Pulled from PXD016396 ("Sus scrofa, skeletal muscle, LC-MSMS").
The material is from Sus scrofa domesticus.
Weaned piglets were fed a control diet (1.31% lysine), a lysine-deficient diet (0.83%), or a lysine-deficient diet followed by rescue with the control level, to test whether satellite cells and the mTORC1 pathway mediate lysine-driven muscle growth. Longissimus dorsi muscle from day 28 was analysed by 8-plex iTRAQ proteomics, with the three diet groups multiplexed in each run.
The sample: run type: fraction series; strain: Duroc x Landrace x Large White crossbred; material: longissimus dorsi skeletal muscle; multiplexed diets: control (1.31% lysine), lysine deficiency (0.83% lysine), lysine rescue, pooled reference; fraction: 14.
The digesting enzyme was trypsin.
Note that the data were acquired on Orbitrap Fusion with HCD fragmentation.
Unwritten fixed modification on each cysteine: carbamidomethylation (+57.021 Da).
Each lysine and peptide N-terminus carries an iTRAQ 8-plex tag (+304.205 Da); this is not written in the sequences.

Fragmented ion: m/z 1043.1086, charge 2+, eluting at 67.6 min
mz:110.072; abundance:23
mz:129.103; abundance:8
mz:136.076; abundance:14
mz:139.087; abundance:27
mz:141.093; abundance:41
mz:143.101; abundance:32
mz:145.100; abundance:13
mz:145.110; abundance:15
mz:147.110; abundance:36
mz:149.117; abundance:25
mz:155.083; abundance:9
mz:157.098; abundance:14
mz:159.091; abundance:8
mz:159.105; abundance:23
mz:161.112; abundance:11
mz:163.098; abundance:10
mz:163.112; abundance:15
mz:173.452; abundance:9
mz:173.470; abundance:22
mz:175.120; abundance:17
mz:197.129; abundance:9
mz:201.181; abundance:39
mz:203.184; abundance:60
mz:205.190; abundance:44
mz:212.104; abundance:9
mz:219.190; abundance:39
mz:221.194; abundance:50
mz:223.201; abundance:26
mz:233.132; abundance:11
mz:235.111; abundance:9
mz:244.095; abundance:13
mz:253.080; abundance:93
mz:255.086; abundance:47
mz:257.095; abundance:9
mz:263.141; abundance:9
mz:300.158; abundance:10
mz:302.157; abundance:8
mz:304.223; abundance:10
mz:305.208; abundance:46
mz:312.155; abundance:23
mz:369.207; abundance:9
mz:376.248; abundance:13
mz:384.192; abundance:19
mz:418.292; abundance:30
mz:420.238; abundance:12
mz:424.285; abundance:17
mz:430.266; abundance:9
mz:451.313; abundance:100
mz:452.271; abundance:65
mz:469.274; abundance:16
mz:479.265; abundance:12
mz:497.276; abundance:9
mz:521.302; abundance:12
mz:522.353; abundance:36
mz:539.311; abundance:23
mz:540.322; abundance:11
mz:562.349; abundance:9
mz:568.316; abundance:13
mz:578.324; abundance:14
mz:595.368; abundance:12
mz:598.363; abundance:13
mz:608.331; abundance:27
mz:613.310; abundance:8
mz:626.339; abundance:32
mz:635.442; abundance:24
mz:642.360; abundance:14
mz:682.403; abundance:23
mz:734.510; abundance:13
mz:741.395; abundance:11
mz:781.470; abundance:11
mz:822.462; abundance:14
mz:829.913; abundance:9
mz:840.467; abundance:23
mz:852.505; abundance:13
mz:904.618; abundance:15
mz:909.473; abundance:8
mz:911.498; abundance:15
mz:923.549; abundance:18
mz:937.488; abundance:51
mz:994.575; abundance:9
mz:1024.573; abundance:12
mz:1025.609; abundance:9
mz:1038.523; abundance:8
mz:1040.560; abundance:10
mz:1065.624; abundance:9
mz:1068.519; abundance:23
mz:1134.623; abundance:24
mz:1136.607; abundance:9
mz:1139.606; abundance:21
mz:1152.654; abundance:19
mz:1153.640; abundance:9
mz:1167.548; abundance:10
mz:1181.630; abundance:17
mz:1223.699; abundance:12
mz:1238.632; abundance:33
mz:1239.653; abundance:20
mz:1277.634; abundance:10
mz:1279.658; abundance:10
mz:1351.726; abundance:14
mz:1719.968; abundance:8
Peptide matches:
  FSSPVDMLGIVLAK [very high, 99%]
Modifications: only the fixed ones
Elemental formula: C82[13C]14H161N21[15N]2O25S
Calculated monoisotopic mass: 2084.2165 Da
Bond coverage: 11 of 13
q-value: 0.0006
Observed mass: 2084.203 Da
Residues whose order the peaks leave open: F1-S2, P4-V5
Ion assignments: 451.31: y1+, 937.49: b6+, 522.35: y2+, 1238.63: b9+, 626.34: b3+, 608.33: b3-H2O+, 635.44: y3+, 312.16: internal PVD, 1068.52: b7+, 539.31: b2+, 424.29: a1+, 1181.63: b8+, 904.62: y6+, 822.46: b5+, 1351.73: b10+, 734.51: y4+, 521.30: b2-H2O+